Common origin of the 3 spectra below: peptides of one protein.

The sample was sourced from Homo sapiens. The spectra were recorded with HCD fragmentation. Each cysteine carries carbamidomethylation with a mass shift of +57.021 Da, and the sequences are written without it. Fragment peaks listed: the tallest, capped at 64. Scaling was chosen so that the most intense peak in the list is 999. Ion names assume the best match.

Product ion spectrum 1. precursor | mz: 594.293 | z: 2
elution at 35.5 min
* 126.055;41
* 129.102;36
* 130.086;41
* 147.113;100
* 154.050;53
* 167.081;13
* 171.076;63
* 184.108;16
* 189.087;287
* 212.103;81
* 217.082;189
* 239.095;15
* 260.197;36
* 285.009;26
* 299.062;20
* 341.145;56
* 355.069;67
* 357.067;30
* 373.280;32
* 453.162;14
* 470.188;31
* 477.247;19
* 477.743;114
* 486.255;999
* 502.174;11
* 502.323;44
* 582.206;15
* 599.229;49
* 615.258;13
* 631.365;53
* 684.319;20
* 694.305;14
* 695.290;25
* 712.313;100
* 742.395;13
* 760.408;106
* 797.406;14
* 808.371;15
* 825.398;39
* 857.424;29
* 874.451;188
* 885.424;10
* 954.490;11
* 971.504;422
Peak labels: 147.11 y1+, 260.20 y2+, 373.28 y3+, 502.32 y4+, 631.37 y5+, 760.41 y6+, 874.45 y7+, 971.50 y8+, 486.26 y8++, 217.08 b2+, 129.10 y1-H2O+, 130.09 y1-NH3+, 742.40 y6-H2O+, 857.42 y7-NH3+, 477.25 y8-H2O++, 477.74 y8-NH3++, 189.09 a2+, 184.11 internal PN-CO, 212.10 internal PN, 341.15 internal EPN, 470.19 internal EPNE, 502.17 internal NEEE, 599.23 internal PNEEE, 712.31 internal PNEEEL
Best match: SEPNEEELIK
How sure: 0.99
Alternatives: none found

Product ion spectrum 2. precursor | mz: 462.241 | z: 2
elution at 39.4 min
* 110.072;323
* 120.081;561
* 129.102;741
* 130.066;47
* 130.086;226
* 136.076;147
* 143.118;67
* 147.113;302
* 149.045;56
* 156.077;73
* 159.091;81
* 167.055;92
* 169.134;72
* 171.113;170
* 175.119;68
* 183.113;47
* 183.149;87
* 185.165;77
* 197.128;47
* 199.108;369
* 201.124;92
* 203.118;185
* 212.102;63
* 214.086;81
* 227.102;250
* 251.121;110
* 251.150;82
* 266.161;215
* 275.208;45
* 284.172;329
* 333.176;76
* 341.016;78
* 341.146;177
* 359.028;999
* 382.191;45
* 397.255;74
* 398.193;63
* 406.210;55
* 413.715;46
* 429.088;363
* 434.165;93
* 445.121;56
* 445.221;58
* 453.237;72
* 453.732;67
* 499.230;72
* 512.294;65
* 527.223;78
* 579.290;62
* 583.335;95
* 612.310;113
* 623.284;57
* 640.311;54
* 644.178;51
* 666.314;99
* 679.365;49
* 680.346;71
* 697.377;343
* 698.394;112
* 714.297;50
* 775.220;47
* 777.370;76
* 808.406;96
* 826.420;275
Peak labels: 147.11 y1+, 284.17 y2+, 397.26 y3+, 583.34 y4+, 697.38 y5+, 826.42 y6+, 413.72 y6++, 227.10 b2+, 341.15 b3+, 527.22 b4+, 640.31 b5+, 777.37 b6+, 129.10 y1-H2O+, 130.09 y1-NH3+, 266.16 y2-H2O+, 680.35 y5-NH3+, 808.41 y6-H2O+, 623.28 b5-NH3+, 199.11 a2+, 499.23 a4+, 612.31 a5+, 453.24 precursor-H2O++, 110.07 Imm-H, 159.09 Imm-W
Best match: PENWLHK
How sure: 0.99
Alternatives: none found

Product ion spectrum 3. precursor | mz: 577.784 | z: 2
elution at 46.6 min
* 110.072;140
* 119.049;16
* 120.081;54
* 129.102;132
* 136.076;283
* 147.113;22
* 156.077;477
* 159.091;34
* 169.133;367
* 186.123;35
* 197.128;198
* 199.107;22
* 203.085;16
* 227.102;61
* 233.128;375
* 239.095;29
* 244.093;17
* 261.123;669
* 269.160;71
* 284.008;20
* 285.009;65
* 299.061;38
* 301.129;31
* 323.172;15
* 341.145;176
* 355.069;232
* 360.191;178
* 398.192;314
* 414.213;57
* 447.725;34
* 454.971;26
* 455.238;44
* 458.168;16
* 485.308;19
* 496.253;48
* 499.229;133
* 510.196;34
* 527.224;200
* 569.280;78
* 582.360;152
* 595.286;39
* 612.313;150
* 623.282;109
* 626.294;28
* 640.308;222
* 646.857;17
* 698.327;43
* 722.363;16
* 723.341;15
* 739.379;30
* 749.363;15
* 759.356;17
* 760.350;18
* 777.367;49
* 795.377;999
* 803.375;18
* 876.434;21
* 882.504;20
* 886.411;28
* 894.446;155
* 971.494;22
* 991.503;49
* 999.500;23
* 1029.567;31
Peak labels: 156.08 y1+, 269.16 y2+, 455.24 y3+, 569.28 y4+, 698.33 y5+, 795.38 y6+, 398.19 y6++, 894.45 y7+, 447.73 y7++, 991.50 y8+, 496.25 y8++, 261.12 b2+, 360.19 b3+, 886.41 b7+, 999.50 b8+, 777.37 y6-H2O+, 876.43 y7-H2O+, 233.13 a2+, 971.49 a8+, 169.13 internal PV-CO, 197.13 internal PV, 199.11 internal PE-CO, 227.10 internal PE, 244.09 internal EN, 301.13 internal NW, 341.15 internal PEN, 414.21 internal NWL, 527.22 internal PENW, 640.31 internal PENWL, 723.34 internal PVPENW, 110.07 Imm-H, 136.08 Imm-Y, 159.09 Imm-W
Best match: YPVPENWLH
How sure: 0.99
Alternatives: none found

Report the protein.
Flap endonuclease 1 (FEN1, P39748).

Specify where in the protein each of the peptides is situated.
YPVPENWLH (268-276), PENWLHK (271-277), SEPNEEELIK (299-308).

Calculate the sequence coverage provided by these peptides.
20 of 380 residues covered (5%).